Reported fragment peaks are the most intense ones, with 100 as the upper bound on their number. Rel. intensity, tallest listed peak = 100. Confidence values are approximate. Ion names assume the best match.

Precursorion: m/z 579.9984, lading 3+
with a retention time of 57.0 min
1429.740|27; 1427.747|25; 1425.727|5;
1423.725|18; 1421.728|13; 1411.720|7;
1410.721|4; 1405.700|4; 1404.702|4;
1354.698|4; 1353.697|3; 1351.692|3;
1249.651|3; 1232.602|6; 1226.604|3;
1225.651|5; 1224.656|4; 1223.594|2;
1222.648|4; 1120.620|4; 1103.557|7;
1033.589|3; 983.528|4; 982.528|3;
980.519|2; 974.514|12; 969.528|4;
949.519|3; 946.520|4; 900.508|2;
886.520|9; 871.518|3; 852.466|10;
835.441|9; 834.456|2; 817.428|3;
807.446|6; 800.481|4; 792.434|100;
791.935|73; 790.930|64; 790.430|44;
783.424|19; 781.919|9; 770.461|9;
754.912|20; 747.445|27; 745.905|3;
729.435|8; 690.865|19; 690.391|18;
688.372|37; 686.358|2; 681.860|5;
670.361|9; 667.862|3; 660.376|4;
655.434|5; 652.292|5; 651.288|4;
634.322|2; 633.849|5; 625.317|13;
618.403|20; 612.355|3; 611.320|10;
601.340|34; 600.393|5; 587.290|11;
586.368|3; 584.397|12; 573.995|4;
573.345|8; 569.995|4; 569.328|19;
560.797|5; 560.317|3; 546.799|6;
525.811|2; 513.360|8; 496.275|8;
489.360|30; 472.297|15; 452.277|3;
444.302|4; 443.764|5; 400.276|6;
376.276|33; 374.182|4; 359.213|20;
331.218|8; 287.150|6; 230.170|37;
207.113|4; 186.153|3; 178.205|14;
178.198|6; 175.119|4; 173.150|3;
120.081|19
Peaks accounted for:
* 376.28 = y1+
* 489.36 = y2+
* 618.40 = y3+
* 747.45 = y4+
* 452.28 = y5++
* 525.81 = y6++
* 569.33 = y7++
* 633.85 = y8++
* 690.39 = y9++
* 359.21 = b1+
* 472.30 = b2+
* 601.34 = b3+
* 688.37 = b4+
* 835.44 = b5+
* 496.28 = b6++
* 560.80 = b7++
* 625.32 = b8++
* 681.86 = b9++
* 600.39 = y3-H2O+
* 729.44 = y4-H2O+
* 886.52 = y5-NH3+
* 443.76 = y5-NH3++
* 1033.59 = y6-NH3+
* 1120.62 = y7-NH3+
* 560.32 = y7-H2O++
* 670.36 = b4-H2O+
* 817.43 = b5-H2O+
* 974.51 = b6-NH3+
* 1103.56 = b7-NH3+
* 1232.60 = b8-NH3+
* 331.22 = a1+
* 444.30 = a2+
* 573.35 = a3+
* 660.38 = a4+
* 807.45 = a5+
* 574.00 = p-H2O+++
* 120.08 = imm(F)
* 230.17 = cleaved tag
Likeliest peptide: (+229.16)-ELESFREELK(+229.16), very high, 99%
Elemental formula: C72[13C]8H130N16[15N]2O24
Monoisotopic mass: 1736.9714 Da
Error: +1.1 ppm
Matched intensity: 41%
Cleavages seen: 9 of 9
Source protein: Alpha-2-macroglobulin receptor-associated protein (Lrpap1, P55302)
Measured neutral mass: 1736.973 Da
Likely co-fragmented peptide: (+229.16)-GILAADESVGTM(+15.99)GNR [z=3] - y1+ 175.12, b2+ 400.28, b3+ 513.36, b4+ 584.40, y6+ 651.29, b5+ 655.43, b6+ 770.46

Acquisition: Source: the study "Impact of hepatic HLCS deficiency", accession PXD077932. The sample derives from Mus musculus. Recorded for this sample: run type: fraction series; material: liver; genotype: Hlcs floxed; time: 24 h fasted; tmt mix: eGFP-injected control and iCre-injected Hlcs liver knockout; fraction: 15. Protease for the digest: trypsin. Mass spectrometer Orbitrap Fusion Lumos, fragmentation HCD.